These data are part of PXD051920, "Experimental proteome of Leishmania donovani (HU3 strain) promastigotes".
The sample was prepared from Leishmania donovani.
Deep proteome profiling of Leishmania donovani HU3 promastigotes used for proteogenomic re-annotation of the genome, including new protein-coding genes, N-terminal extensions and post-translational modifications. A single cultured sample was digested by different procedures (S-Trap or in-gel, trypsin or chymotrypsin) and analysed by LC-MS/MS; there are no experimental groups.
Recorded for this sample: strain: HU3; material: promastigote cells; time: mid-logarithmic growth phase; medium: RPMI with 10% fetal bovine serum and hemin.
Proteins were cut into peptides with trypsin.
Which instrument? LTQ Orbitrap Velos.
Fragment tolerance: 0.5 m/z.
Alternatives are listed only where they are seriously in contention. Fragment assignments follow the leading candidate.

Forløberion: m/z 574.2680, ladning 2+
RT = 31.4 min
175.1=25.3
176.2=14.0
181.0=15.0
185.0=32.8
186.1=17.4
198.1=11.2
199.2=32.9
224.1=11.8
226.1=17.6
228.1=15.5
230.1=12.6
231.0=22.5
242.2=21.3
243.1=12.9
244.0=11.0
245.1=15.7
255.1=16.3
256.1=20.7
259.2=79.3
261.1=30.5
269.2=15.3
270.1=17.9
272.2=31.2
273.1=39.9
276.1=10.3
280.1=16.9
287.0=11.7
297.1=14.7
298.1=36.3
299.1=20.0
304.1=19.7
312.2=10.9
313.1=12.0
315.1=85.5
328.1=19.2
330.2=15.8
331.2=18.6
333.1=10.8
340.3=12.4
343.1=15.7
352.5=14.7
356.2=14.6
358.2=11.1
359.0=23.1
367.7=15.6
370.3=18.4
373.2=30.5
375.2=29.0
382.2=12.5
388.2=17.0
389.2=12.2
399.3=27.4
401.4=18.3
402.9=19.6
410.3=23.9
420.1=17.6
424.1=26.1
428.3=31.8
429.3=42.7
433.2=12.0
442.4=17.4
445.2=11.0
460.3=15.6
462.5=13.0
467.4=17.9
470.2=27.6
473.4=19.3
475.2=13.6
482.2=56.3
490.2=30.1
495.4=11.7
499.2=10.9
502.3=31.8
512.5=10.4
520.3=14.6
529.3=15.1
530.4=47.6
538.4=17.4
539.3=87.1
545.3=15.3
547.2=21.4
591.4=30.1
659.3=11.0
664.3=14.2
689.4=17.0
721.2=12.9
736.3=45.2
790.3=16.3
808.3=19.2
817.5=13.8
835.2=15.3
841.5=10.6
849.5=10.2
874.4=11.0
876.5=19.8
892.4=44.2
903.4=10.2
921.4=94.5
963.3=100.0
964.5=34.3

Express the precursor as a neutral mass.
The m/z less the proton mass (1.00728), all multiplied by 2, is 1146.521 Da.

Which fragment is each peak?
175.1: y1 +R
304.1: y2 +E
375.2: y3 +A
490.2: y4 +D
591.4: y5 +T
835.2: y7 +DE
892.4: y8 +G
963.3: y9 +A
482.2: y9++
185.0: b2 +AI
256.1: b3 +A
313.1: b4 +G
428.3: b5 +D
410.3: b5-H2O
228.1: a3

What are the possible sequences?
AIAGDETDAER (prob. 0.99)

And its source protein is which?
Calpain cysteine protease family protein (CGC21_2660, E9B809), residues 270 to 280 (other genes whose proteins hold it: 2).

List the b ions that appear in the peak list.
b2, b3, b4 and b5.

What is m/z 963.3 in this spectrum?
m/z 963.3 is y9: the last 9 residues (AGDETDAER), charge 1+.